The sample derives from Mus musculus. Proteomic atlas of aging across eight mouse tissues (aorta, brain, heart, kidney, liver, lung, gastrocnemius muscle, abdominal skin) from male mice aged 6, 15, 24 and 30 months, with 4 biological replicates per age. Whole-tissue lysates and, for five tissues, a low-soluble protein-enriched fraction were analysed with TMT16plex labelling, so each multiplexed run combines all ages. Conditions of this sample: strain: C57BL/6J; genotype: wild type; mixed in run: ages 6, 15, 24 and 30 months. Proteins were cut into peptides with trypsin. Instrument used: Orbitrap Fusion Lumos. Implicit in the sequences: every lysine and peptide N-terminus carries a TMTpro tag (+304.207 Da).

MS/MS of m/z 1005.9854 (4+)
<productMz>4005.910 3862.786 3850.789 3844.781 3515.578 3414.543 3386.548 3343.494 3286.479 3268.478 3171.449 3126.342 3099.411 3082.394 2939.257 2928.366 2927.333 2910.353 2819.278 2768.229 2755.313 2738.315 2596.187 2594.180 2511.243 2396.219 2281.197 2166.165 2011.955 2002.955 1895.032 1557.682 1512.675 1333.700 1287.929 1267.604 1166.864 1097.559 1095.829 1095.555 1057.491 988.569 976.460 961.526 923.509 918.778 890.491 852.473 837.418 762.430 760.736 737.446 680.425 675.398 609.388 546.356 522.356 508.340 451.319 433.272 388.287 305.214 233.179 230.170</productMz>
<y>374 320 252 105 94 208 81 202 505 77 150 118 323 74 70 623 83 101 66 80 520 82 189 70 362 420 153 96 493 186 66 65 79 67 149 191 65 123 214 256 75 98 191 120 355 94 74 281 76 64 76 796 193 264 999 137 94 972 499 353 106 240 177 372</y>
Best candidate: QLESQALEEKERDDDDEDGDGDADGATGK
How sure: very strong
Calculated mass: 4019.9137 Da
Share of listed intensity explained: 42%
Bonds covered: 17 of 28
Source protein: Methionine aminopeptidase 2 (Metap2, O08663)
Location: 70-98
Taxon: Mus musculus
Measured neutral mass: 4019.912 Da
Explained peaks: 451.319 = y1 | 508.340 = y2 | 609.388 = y3 | 680.425 = y4 | 737.446 = y5 | 852.473 = y6 | 923.509 = y7 | 1095.555 = y9 | 1267.604 = y11 | 433.272 = b1 | 546.356 = b2 | 675.398 = b3 | 762.430 = b4 | 890.491 = b5 | 961.526 = b6 | 760.736 = b14^3+ | 837.418 = b16^3+ | 918.778 = b18^3+ | 305.214 = whole tag